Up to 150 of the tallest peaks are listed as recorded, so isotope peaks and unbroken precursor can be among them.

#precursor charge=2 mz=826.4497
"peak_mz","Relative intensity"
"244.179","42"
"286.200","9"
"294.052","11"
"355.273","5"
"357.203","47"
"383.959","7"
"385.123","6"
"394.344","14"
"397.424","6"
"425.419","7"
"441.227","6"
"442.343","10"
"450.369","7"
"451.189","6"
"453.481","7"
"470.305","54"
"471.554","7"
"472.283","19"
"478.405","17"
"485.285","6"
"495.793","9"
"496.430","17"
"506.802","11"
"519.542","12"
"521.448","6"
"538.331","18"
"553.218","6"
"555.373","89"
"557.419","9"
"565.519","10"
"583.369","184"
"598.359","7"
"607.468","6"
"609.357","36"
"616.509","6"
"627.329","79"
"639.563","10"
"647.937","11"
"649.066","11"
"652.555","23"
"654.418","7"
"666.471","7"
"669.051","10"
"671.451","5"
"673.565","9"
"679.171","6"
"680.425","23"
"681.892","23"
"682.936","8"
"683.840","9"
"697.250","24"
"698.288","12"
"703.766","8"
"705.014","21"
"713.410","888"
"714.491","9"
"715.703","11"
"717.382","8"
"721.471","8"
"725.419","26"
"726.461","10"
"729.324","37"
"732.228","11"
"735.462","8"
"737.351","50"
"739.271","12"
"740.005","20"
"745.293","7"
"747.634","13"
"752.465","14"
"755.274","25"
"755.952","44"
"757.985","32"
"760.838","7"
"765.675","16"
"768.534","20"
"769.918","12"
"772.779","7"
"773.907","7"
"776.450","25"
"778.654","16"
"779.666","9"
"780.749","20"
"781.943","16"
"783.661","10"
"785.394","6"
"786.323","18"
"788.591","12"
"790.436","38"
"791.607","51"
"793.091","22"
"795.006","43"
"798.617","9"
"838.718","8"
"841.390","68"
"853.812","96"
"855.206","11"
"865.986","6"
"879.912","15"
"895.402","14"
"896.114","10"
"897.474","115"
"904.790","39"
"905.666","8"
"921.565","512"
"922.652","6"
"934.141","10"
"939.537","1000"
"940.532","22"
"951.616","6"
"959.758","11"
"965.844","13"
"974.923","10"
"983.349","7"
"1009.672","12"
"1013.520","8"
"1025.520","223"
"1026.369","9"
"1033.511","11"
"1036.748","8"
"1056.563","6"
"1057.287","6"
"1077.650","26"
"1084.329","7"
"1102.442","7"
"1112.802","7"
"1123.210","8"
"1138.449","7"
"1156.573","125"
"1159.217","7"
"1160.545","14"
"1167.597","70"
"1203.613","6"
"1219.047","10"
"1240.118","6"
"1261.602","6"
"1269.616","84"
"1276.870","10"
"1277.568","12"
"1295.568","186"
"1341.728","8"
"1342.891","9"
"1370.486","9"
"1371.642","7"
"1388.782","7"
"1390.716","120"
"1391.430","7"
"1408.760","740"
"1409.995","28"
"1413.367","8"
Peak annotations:
y3: 357.203
b6-H2O: 609.357
b6: 627.329
y9: 897.474
b9: 939.537
b9 M+1: 940.532
y10: 1025.520
y11: 1156.573
b11: 1167.597
y12: 1269.616
b14-H2O: 1390.716
b14: 1408.760
Likeliest peptide: ATPLLMQALPMGALPQ (0.90)
Modifications: none
Error: +0.7 ppm
Matched intensity: 41%
Bonds covered: 8 of 15
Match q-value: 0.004
Source protein: HLA class II histocompatibility antigen gamma chain (CD74, P04233)
Protein positions: 110-125
Order not shown by the fragments: A1-L4, A8-L9, P10-M11, G12-A13, P15-Q16

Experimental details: The sample was sourced from Homo sapiens. Sample details: material: tumor tissue; clinical group: clear cell renal cell carcinoma; extract: HLA class II peptides (Tü39 and L243 immunoprecipitation). The analysis was done without digesting the sample with a protease. MS2 spectra: CID, acquired on LTQ Orbitrap.